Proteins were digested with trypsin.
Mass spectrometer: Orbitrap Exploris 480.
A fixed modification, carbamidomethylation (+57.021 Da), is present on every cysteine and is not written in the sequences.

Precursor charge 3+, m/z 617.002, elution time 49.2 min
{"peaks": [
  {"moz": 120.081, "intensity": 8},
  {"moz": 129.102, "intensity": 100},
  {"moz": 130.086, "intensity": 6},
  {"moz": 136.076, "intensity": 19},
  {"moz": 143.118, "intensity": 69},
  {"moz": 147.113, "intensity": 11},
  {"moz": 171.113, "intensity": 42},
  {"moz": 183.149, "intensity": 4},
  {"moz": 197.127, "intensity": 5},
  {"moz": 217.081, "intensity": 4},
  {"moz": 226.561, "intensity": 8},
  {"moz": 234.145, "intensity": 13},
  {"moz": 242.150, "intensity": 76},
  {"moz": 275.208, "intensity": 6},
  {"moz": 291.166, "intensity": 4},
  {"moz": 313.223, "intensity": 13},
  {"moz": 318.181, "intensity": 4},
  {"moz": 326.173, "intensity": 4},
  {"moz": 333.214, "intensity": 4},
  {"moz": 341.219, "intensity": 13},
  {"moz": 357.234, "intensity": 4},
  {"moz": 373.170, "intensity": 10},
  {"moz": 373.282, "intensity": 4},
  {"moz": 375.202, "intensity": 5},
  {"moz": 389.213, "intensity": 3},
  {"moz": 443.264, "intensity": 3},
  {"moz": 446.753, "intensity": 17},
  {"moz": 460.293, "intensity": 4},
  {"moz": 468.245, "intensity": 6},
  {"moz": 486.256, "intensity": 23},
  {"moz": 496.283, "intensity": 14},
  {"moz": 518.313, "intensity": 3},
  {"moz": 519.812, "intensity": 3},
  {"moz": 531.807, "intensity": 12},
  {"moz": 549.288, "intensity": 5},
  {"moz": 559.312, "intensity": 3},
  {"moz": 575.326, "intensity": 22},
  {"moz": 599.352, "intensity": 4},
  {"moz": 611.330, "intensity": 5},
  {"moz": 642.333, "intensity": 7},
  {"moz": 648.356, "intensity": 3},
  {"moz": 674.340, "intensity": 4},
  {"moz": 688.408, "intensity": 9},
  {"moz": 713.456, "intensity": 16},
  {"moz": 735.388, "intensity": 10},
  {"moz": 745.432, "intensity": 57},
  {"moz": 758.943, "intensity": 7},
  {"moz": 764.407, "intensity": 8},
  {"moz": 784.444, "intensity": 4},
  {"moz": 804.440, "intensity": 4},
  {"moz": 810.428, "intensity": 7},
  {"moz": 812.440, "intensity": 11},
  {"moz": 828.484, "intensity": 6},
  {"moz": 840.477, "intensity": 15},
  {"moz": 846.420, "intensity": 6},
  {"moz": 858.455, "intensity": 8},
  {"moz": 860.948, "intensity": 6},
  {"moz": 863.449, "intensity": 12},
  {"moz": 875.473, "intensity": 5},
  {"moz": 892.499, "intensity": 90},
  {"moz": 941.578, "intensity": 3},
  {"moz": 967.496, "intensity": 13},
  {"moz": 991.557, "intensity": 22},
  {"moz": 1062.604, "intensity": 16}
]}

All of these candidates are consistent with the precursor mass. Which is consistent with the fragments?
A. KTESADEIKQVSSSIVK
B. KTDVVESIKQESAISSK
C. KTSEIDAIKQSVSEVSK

Result: C, KTSEIDAIKQSVSEVSK. b and y ions matched in the spectrum: 3 for A, 4 for B and 14 for C.

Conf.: 99%
Assigned peaks: 129.102: y1-H2O, 130.086: y1-NH3, 147.113: y1, 234.145: y2, 333.214: y3, 496.283: y9^2, 549.288: y5, 559.312: b5, 611.330: parent-NH3^3, 648.356: y6, 674.340: b6, 735.388: y7, 810.428: y15^2, 846.420: y8-NH3, 858.455: b8, 860.948: y16^2, 863.449: y8, 991.557: y9